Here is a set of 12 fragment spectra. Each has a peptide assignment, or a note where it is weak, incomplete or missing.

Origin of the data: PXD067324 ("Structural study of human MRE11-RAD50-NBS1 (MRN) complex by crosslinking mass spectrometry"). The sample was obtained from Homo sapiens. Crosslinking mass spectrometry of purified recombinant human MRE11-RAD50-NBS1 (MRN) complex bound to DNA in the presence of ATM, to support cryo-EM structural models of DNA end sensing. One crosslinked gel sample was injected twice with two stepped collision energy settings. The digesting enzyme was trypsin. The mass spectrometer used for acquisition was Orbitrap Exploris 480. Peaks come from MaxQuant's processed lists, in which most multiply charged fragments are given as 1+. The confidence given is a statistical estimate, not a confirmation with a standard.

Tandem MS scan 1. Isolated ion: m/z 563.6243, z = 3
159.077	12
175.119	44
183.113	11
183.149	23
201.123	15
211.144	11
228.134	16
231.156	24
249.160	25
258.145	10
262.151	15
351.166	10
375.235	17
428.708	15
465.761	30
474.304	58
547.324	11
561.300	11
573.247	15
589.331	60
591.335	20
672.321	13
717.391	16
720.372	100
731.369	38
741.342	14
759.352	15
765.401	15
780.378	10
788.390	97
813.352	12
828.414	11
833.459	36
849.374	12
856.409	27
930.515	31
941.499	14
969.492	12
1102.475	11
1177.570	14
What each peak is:
a2 159.077
y2-H2O 258.145
b8++ 428.708
y8++ 465.761
b5 573.247
y5 591.335
b6 672.321
y6 720.372
b7-H2O 741.342
b7 759.352
a8 828.414
y7 833.459
b8 856.409
y8 930.515
a9 941.499
b9 969.492
Proposed peptide: DAKEQ[Deamidated]VSPLETTLEK
Estimated probability: 85%
Molecular formula: C72H121N17O29 | Intensity explained: 39% | Bonds covered: 6 of 14 | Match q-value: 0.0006 | Source protein: DNA repair protein RAD50 (RAD50, Q92878)

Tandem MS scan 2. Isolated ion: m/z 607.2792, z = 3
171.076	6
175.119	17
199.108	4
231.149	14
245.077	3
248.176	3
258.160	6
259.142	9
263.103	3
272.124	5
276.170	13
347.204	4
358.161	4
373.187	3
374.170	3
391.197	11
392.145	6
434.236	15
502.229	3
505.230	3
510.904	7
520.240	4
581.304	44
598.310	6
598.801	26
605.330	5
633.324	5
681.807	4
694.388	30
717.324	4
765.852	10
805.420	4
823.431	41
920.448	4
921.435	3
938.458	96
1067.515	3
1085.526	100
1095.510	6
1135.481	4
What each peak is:
b2-H2O 171.076
y1 175.119
b3-H2O 272.124
y13+++ 510.904
y11++ 681.807
y12++ 717.324
y13++ 765.852
y9 1135.481
Proposed peptide: STTPANLD[Dehydrated]SESEHFFR
Estimated probability: 10%
Other candidates: STTPANLDSE[Dehydrated]SEHFFR (prob. 5%); STTPANLDSESE[Dehydrated]HFFR (prob. 5%); STTPANLDS[Dehydrated]ESEHFFR (prob. 5%)

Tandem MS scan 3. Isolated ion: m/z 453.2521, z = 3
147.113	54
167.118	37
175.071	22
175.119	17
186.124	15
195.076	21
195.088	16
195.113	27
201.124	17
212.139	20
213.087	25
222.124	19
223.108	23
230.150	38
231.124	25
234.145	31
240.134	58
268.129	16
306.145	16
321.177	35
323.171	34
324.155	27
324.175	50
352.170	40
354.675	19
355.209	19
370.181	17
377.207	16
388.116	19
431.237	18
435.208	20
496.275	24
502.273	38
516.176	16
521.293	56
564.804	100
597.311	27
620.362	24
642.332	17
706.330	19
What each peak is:
y1 147.113
b2-H2O 212.139
b2 230.150
y2 234.145
y3 321.177
y9++ 496.275
y5 521.293
y10++ 564.804
y6 620.362
Proposed peptide: TKHGEK[Carbamidomethyl]VSLSSK
Estimated probability: 60%
Other candidates: TKHGE[Carbamidomethyl]KVSLSSK (prob. 5%); TKH[Carbamidomethyl]GEKVSLSSK (prob. 5%)

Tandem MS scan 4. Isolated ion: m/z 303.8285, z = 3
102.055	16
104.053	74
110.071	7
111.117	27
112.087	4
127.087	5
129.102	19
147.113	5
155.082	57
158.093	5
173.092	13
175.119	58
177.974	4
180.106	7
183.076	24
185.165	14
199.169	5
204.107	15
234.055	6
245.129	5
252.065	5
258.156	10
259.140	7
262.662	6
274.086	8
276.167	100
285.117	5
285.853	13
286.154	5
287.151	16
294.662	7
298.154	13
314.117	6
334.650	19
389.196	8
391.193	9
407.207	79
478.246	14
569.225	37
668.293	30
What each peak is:
Imm-H 110.071
Imm-R-NH3 112.087
y1-NH3 158.093
y1 175.119
y4++ 285.117
parent-NH3+++ 298.154
y5++ 334.650
y6++ 391.193
y4 569.225
y5 668.293
Proposed peptide: KLVD[Dehydrated]C[Carbamidomethyl]HR
Estimated probability: 90%
Molecular formula: C38H64N14O10S | Intensity explained: 24% | Bonds covered: 4 of 6 | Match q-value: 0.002 | Source protein: DNA repair protein RAD50 (RAD50, Q92878)

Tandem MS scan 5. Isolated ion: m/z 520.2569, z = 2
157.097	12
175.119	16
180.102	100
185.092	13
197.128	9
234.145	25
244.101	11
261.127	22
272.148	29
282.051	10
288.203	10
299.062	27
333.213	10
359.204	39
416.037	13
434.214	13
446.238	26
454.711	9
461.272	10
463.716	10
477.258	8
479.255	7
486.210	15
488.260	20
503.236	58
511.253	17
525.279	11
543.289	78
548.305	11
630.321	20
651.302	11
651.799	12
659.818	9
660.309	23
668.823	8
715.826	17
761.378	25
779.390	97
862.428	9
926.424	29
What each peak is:
y2 234.145
y3 333.213
y8-H2O++ 454.711
y4 461.272
y8++ 463.716
parent-H2O++ 511.253
y5 548.305
y8 926.424
Proposed peptide: IM[Dioxidation]SQSQVSK
Estimated probability: 40%

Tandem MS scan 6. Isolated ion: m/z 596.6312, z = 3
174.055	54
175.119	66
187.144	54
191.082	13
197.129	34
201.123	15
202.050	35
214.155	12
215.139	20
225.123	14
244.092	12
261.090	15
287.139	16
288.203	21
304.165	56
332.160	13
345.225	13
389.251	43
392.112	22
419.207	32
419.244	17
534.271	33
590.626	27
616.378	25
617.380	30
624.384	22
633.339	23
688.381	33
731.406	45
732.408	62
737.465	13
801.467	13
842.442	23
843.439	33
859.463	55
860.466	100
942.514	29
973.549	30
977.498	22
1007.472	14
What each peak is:
y1 175.119
a2 214.155
b2-NH3 225.123
y3 419.244
y4 534.271
parent-H2O+++ 590.626
y5 633.339
Proposed peptide: QLELH[Oxidation]KDQM[Oxidation]VDIMR
Estimated probability: 35%

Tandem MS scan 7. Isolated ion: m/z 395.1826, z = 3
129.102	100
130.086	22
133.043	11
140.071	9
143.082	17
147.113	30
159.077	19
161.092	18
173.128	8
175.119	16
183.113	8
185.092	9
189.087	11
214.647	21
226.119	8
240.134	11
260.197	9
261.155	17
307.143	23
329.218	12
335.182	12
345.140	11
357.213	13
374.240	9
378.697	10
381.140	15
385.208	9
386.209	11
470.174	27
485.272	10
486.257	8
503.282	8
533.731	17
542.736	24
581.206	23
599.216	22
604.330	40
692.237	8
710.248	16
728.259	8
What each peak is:
y1-H2O 129.102
y1-NH3 130.086
Imm-C(cam) 133.043
y1 147.113
y2 307.143
a3 329.218
b3 357.213
y3 470.174
int KEVE 486.257
y8-H2O++ 533.731
y8++ 542.736
y4-H2O 581.206
y4 599.216
y5-H2O 710.248
y5 728.259
Proposed peptide: VKEVEEM[Dioxidation]C[Carbamidomethyl]K
Estimated probability: 90%
Molecular formula: C47H82N12O19S2 | Intensity explained: 52% | Bonds covered: 7 of 8 | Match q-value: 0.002 | Source protein: Serine-protein kinase ATM (ATM, Q13315)

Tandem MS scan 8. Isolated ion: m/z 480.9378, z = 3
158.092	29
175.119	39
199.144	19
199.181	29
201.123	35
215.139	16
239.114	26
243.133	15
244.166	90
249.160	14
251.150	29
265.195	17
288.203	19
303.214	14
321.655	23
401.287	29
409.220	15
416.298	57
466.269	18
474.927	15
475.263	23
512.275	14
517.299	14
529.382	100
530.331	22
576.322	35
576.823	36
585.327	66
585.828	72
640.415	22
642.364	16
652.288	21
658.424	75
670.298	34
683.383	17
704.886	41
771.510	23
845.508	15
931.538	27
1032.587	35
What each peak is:
int LE-CO 215.139
int HT 239.114
int LE 243.133
a2 244.166
int LH 251.150
y4++ 265.195
y2 303.214
b3 409.220
y3 416.298
y7++ 466.269
parent-NH3+++ 475.263
y4 529.382
y9-H2O++ 576.322
y9-H2O++ isotope 576.823
y9++ 585.327
y9++ isotope 585.828
y5-H2O 640.415
b5-H2O 652.288
y5 658.424
b5 670.298
y6 771.510
y7 931.538
y8 1032.587
Proposed peptide: [Carbamidomethyl]-TLHTC[Carbamidomethyl]LELLRK
Estimated probability: 70%

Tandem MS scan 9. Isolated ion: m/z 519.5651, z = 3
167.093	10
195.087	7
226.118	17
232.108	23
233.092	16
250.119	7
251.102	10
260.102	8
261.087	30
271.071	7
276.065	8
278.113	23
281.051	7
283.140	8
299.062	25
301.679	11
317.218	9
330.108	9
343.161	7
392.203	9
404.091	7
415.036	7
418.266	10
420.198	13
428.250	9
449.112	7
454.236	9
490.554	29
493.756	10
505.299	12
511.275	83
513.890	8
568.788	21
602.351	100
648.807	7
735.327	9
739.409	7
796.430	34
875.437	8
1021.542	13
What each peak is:
int GH-CO 167.093
int GH 195.087
int PQ 226.118
a2 233.092
b2 261.087
int C[Carbamidomethyl]D 276.065
int PQG 283.140
y6++ 301.679
y3 317.218
int PSTG 343.161
b3-NH3 404.091
y4 418.266
int PQGH 420.198
y9-NH3++ 454.236
y5 505.299
y10++ 511.275
parent-NH3+++ 513.890
y11++ 568.788
y6 602.351
y12++ 648.807
y7 739.409
y8 796.430
y10 1021.542
Proposed peptide: N[Ammonia-loss]YC[Carbamidomethyl]DPQGHPSTGLK
Estimated probability: 75%

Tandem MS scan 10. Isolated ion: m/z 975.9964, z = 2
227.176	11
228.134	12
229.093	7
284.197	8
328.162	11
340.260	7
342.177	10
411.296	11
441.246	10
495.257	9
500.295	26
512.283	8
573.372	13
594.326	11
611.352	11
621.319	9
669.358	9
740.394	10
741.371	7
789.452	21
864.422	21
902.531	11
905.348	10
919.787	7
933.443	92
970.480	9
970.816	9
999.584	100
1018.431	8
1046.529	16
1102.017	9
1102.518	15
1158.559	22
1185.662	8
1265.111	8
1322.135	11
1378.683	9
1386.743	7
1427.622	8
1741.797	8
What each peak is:
b2 227.176
b3 340.260
b4 411.296
y12 1427.622
Proposed peptide: ILLAIC[Carbamidomethyl]EQAAETNN[Deamidated]VYK
Estimated probability: 15%
Other candidates: ILLAIC[Carbamidomethyl]EQAAETN[Deamidated]NVYK (prob. 15%); ILLAIC[Carbamidomethyl]EQ[Deamidated]AAETNNVYK (prob. 10%)

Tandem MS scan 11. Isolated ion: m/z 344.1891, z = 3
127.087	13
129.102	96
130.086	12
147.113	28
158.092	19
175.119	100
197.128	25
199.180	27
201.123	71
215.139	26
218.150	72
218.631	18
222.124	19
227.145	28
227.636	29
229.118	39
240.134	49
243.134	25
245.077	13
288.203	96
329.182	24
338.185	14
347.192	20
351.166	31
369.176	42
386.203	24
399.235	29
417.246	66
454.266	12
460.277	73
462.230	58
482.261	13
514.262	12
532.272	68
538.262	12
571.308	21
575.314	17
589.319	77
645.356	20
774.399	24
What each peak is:
y1-NH3 158.092
y1 175.119
b2-NH3 240.134
y2 288.203
parent-H2O+++ 338.185
b3-NH3 369.176
b3 386.203
y3-H2O 399.235
y3 417.246
b4-NH3 482.261
y4-H2O 514.262
y4 532.272
y5 645.356
y6 774.399
Proposed peptide: QKQ[Deamidated]IDEIR
Estimated probability: 95%
Molecular formula: C43H75N13O16 | Intensity explained: 39% | Bonds covered: 6 of 7 | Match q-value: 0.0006 | Source protein: DNA repair protein RAD50 (RAD50, Q92878)

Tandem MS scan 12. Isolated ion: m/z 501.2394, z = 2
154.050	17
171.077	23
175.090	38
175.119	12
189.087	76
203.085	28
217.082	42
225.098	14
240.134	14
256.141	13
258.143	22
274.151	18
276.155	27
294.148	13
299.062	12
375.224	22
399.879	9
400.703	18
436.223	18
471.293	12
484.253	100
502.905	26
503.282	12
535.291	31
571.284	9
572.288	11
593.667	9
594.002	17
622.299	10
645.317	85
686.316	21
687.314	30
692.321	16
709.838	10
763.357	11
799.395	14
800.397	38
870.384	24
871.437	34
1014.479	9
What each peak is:
a2 175.090
b2 203.085
y2-H2O 258.143
y2 276.155
y5 571.284
y6 686.316
y7 799.395
Proposed peptide: MAIN[Deamidated]HTGEK
Estimated probability: 99%
Molecular formula: C41H68N12O15S | Intensity explained: 17% | Bonds covered: 4 of 8 | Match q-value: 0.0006 | Source protein: Serine-protein kinase ATM (ATM, Q13315)